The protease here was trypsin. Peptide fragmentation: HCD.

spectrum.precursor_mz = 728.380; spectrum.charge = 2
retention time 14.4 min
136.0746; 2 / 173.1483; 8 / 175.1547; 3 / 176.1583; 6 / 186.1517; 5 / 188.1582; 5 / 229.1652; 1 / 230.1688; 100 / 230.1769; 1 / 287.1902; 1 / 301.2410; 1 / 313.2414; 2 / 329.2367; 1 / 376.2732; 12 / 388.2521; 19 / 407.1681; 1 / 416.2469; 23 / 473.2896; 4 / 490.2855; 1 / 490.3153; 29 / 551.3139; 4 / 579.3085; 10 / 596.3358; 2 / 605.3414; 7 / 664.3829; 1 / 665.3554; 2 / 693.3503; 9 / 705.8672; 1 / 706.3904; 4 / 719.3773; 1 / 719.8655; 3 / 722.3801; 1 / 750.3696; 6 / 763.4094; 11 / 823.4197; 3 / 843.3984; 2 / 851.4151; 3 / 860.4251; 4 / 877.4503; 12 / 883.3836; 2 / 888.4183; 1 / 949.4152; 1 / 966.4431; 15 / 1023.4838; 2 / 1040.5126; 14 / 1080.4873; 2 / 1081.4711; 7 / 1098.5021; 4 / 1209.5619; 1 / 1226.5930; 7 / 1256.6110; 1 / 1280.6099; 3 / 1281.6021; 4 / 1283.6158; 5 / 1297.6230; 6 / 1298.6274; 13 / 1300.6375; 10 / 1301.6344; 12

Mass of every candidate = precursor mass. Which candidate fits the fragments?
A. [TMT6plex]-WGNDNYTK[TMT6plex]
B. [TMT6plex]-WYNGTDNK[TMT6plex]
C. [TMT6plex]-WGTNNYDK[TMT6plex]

Best fit: B
Matches among the b and y ions: 4 for A, 14 for B and 4 for C.

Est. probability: 99%
Fragment annotation:
- 376.27: y1
- 490.32: y2
- 605.34: y3
- 706.39: y4
- 763.41: y5
- 877.45: y6
- 1040.51: y7
- 416.25: b1
- 579.31: b2
- 693.35: b3
- 750.37: b4
- 851.42: b5
- 966.44: b6
- 1080.49: b7
- 473.29: y2-NH3
- 860.43: y6-NH3
- 1023.48: y7-NH3
- 949.42: b6-NH3
- 388.25: a1
- 551.31: a2
- 665.36: a3
- 722.38: a4
- 823.42: a5
- 719.38: p-H2O²⁺
- 719.87: p-NH3²⁺
- 136.07: Y immonium
- 230.17: cleaved tag